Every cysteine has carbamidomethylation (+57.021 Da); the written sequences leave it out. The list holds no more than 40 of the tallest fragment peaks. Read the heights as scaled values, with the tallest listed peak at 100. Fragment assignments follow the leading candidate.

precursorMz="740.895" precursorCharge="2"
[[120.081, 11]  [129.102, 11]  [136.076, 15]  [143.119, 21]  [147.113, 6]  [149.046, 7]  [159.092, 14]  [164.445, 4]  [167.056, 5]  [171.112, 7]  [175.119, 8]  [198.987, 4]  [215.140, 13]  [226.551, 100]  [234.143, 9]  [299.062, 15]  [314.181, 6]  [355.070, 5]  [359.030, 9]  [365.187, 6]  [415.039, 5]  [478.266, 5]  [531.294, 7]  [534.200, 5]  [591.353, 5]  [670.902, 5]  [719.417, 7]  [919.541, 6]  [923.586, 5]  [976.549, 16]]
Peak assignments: 147.113 is y1 +K, 234.143 is y2 +S, 365.187 is y3 +M, 478.266 is y4 +L, 591.353 is y5 +I, 719.417 is y7 +GA, 919.541 is y9 +SI, 976.549 is y10 +G, 171.112 is b2 +GL, 129.102 is y1-H2O, 143.119 is a2, 136.076 is immonium Y
Proposed peptide: GLGGGYGSIGAILMSK
ID confidence: 0.99
Elemental formula: C65H109N17O20S | Backbone bonds with an ion: 9 of 15 | Order not shown by the fragments: G1-L2, G3-Y6, S8-I9, G10-A11

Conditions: Species sampled: Fomitopsis pinicola. The proteins had been digested by trypsin. Instrument of acquisition: Orbitrap Exploris 480.